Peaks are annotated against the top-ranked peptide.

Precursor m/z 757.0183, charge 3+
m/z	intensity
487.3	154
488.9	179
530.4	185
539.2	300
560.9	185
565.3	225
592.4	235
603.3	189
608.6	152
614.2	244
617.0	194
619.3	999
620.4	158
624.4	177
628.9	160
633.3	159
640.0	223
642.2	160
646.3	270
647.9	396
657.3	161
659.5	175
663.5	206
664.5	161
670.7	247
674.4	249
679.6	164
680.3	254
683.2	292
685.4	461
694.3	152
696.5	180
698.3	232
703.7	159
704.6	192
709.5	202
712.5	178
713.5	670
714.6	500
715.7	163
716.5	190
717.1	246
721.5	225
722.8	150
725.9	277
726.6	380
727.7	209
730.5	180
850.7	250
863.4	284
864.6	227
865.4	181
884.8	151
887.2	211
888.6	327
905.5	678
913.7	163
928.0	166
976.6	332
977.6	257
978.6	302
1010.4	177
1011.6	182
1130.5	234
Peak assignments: none made
Top hit: unidentified

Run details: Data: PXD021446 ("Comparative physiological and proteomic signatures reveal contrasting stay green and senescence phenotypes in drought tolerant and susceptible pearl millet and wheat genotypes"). The study's record names Triticum aestivum and [Pennisetum] glaucum subsp. monodii. The sample: extract: total protein, SDS-PAGE pre-fractionated, in-gel tryptic digest. The enzyme used for digestion was trypsin. Instrument = LTQ Orbitrap Elite; fragmentation = CID. Low-resolution MS/MS; allow 0.5 m/z on fragment masses.